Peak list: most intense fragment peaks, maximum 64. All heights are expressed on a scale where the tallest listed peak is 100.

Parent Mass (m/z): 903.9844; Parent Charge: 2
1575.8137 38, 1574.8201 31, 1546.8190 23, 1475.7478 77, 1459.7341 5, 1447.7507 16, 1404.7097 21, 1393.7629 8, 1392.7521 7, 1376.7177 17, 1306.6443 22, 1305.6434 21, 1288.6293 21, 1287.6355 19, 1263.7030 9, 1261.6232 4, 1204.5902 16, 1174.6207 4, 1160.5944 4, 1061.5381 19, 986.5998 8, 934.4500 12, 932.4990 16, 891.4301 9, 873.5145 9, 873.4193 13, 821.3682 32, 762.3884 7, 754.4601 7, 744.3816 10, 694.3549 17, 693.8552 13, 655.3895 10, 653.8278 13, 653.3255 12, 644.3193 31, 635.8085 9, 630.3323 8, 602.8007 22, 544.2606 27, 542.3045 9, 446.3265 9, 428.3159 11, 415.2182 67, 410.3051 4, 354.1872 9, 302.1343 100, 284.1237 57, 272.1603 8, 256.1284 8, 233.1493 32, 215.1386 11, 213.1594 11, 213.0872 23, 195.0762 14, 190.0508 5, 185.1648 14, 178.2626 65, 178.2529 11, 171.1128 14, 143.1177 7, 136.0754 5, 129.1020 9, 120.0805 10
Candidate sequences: {"(+42.01)-TSALENYINRTVAVIT": 0.99}
Modified residues: acetylation on the N-terminus
Formula: C79H131N21O27
Mass error: +1.1 ppm
Intensity explained: 75%
Backbone bonds with an ion: 10 of 15
Order not fixed by the main ion series: T1-A3, N6-Y7, N9-R10, I15-T16
Ions assigned: 233.1493 = y2+, 873.5145 = y8+, 986.5998 = y9+, 1263.7030 = y11+, 1392.7521 = y12+, 302.1343 = b3+, 415.2182 = b4+, 544.2606 = b5+, 821.3682 = b7+, 934.4500 = b8+, 1204.5902 = b10+, 602.8007 = b10++, 1305.6434 = b11+, 653.3255 = b11++, 1404.7097 = b12+, 1475.7478 = b13+, 1574.8201 = b14+, 215.1386 = y2-H2O+, 213.0872 = b2-H2O+, 284.1237 = b3-H2O+, 1287.6355 = b11-H2O+, 644.3193 = b11-H2O++, 693.8552 = b12-H2O++, 1376.7177 = a12+, 1447.7507 = a13+, 1546.8190 = a14+, 143.1177 = internal-VA-CO, 171.1128 = internal-VA, 185.1648 = internal-VI-CO, 213.1594 = internal-VI, 272.1603 = internal-SAL, 136.0754 = Y immonium, 653.8278 = b11++ isotope, 694.3549 = b12-H2O++ isotope, 1288.6293 = b11-H2O+ isotope, 1306.6443 = b11+ isotope, 1393.7629 = y12+ isotope, 1575.8137 = b14+ isotope

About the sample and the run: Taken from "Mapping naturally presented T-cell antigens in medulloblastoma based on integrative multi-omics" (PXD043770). The sample is from Homo sapiens. Recorded for this sample: material: brain tumor tissue; clinical group: medulloblastoma; extract: HLA class II immunoprecipitation (Tü39 and L243). Protease digestion: not performed. Fragmentation: HCD; instrument: Orbitrap Fusion Lumos.